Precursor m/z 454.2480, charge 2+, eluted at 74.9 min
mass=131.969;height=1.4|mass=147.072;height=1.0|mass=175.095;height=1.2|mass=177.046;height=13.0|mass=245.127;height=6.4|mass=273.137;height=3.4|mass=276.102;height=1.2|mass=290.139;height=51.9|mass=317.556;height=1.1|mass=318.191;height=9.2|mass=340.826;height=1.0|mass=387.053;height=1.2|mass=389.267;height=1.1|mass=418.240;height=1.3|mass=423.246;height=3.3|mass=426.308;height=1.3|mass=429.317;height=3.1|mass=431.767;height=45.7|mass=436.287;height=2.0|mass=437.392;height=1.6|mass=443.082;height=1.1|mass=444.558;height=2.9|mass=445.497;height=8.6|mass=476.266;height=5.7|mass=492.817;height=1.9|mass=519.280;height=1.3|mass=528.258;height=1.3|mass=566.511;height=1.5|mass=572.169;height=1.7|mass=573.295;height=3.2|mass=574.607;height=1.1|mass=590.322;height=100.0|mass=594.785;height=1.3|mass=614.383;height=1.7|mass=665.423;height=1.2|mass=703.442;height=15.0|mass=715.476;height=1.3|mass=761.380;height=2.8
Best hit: (+57.02)-FINSLEK (weak, 50%)
Fragment annotation:
590.32 → y5
318.19 → b2
476.27 → y4
573.30 → y5-NH3
761.38 → b6

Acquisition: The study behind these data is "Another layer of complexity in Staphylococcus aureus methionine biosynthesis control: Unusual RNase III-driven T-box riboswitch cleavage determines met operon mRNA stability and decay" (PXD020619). This sample is of Staphylococcus aureus subsp. aureus str. Newman origin. The protease here was trypsin. For these spectra the fragmentation method was CID.